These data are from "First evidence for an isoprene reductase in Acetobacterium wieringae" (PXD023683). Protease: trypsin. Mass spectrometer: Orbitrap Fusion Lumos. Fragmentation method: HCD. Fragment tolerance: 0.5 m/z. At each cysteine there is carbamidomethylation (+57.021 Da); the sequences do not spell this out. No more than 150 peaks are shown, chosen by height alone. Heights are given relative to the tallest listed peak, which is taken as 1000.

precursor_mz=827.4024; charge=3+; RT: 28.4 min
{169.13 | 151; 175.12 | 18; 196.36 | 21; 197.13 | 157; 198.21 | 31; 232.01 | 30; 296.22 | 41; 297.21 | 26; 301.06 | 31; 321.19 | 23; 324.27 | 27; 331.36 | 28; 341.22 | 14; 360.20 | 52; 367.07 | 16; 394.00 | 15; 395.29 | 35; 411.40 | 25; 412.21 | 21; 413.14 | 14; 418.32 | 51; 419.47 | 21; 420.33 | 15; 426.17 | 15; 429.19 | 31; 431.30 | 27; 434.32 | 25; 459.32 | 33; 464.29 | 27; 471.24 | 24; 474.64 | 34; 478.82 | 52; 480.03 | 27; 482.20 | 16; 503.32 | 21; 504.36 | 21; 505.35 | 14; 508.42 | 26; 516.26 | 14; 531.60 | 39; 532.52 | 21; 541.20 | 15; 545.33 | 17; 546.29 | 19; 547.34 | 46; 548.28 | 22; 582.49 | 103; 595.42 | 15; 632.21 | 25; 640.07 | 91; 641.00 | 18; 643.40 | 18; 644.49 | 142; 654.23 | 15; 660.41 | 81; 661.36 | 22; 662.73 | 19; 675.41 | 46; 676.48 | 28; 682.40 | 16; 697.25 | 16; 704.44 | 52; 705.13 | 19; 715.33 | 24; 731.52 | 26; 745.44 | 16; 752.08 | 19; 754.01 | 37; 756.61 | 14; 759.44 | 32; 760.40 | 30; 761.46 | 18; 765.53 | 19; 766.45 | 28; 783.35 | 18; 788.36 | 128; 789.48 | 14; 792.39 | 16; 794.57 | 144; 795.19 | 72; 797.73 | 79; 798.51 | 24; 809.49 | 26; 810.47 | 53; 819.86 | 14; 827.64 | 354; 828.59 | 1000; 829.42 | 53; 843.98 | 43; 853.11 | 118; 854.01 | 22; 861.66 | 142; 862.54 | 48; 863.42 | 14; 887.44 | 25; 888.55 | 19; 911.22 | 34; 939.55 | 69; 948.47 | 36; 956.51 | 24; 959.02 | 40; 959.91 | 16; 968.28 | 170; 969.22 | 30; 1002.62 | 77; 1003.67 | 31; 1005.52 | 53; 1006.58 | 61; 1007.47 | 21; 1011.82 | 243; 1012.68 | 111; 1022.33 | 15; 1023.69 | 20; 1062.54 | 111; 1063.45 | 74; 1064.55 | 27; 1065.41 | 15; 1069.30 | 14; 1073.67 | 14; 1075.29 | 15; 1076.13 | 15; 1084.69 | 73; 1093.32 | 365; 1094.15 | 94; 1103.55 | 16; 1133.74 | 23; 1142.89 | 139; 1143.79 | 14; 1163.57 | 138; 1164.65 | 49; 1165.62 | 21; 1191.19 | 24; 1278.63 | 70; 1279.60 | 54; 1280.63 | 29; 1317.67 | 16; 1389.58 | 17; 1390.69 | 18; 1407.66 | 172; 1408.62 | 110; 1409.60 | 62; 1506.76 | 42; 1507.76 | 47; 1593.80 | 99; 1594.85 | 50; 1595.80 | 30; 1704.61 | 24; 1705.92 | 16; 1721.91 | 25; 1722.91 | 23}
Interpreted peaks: [(169.13, "a2"), (175.12, "y1"), (197.13, "b2"), (296.22, "b3"), (331.36, "y3"), (418.32, "y4"), (459.32, "b4"), (546.29, "b5"), (547.34, "y5"), (548.28, "y5 M+1"), (582.49, "y12++"), (640.07, "y13++"), (660.41, "b7"), (661.36, "b7 M+1"), (675.41, "y6"), (704.44, "y14++"), (754.01, "y15++"), (759.44, "b8"), (788.36, "y16-H2O++ or y24-H2O+++"), (794.57, "y24+++"), (797.73, "y16++"), (810.47, "b17++"), (861.66, "y17++"), (887.44, "b9"), (911.22, "y18++"), (939.55, "y19++"), (948.47, "y9"), (956.51, "b10-H2O"), (968.28, "y20++"), (1002.62, "y21-H2O++"), (1005.52, "y10"), (1011.82, "y21++"), (1062.54, "y11"), (1063.45, "y11 M+1"), (1073.67, "b11"), (1093.32, "y22++"), (1142.89, "y23++"), (1163.57, "y12"), (1164.65, "y12 M+1"), (1191.19, "y24++"), (1278.63, "y13"), (1279.60, "y13 M+1"), (1317.67, "b13"), (1407.66, "y14"), (1408.62, "y14 M+1"), (1506.76, "y15"), (1507.76, "y15 M+1"), (1593.80, "y16"), (1594.85, "y16 M+1"), (1721.91, "y17"), (1722.91, "y17 M+1")]
Ranked matches:
- VPVYSGGVQSVEDTGGSGEKESVGR (very strong)
Modifications: none
Elemental formula: C103H166N30O41
Share of listed intensity explained: 49%
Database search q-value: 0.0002
Measured neutral mass: 2479.185 Da